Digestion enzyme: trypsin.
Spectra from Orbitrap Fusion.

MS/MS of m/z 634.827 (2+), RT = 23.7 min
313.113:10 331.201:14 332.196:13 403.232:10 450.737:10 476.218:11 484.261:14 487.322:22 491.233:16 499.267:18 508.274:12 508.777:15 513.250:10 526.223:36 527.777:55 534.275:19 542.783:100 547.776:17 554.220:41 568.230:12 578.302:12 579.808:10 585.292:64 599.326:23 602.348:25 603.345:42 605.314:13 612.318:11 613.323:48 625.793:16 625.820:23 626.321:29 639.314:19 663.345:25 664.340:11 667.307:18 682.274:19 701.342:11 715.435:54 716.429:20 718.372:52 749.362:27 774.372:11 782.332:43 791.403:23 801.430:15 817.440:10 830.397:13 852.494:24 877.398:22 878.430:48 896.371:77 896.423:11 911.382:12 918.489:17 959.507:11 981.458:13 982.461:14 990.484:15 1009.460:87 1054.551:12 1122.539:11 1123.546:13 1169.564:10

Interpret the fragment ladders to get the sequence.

At charge 2+, a precursor m/z of 634.827 gives a neutral mass of 1267.639 Da.

Reading from the C-terminal end, the y series starts at water plus a proton (19.018):
y 487.322: +468.304 = a gap (residues unknown)
y 602.348: +115.026 = D
y 715.435: +113.087 = L/I
y 852.494: +137.059 = H
y 1054.551: +202.057 = a gap that fits D + S (order open)
y 1169.564: +115.013 = D
Remainder from the last y ion to MH+: 99.08 = V

Beginning at a proton (1.007), read the b ions from the N-terminus:
b 554.220: +553.213 = a gap (residues unknown)
b 667.307: +113.087 = L/I
b 782.332: +115.025 = D
b 896.371: +114.039 = N
b 1009.460: +113.089 = L/I
b 1122.539: +113.079 = L/I
Gap from the last b ion to MH+ - H2O: 128.10 = K

That gives VD<202.057>HLDNLLK; these steps do not settle the rest. L stands for leucine or isoleucine, which have the same mass.

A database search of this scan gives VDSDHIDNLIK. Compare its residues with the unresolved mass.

202.057: SD, 202.059 by calculation
Peptide mass: 1267.641 Da (calculated).

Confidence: secure, 99%
Labelled peaks: 487.322 y4; 602.348 y5; 715.435 y6; 852.494 y7; 484.261 y8²⁺; 1054.551 y9; 527.777 y9²⁺; 1169.564 y10; 585.292 y10²⁺; 554.220 b5; 667.307 b6; 782.332 b7; 896.371 b8; 1009.460 b9; 1122.539 b10; 526.223 a5; 981.458 a9; 625.820 p-H2O²⁺; 626.321 p-NH3²⁺; 982.461 a9 13C; 1123.546 b10 13C